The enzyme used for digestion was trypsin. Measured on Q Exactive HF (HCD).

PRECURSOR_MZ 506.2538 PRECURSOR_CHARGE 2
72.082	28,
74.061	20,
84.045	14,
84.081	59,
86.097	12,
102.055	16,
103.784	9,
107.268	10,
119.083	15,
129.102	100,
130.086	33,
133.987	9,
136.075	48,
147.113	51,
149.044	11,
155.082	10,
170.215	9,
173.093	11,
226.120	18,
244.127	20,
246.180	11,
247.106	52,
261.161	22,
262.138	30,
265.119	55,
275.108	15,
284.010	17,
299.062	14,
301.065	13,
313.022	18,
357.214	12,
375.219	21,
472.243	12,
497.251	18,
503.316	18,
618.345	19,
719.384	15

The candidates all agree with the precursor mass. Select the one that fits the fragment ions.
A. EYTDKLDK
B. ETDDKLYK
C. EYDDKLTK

A.

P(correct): 0.99
Annotated peaks: 74.061 -> Imm-T, 84.045 -> Imm-E-H2O, 84.081 -> Imm-K-NH3, 86.097 -> Imm-L/I, 102.055 -> a1, 129.102 -> y1-H2O, 130.086 -> y1-NH3, 136.075 -> Imm-Y, 147.113 -> y1, 244.127 -> y2-H2O, 262.138 -> y2, 265.119 -> a2, 357.214 -> y3-H2O, 375.219 -> y3, 497.251 -> prec-H2O²⁺, 503.316 -> y4, 618.345 -> y5, 719.384 -> y6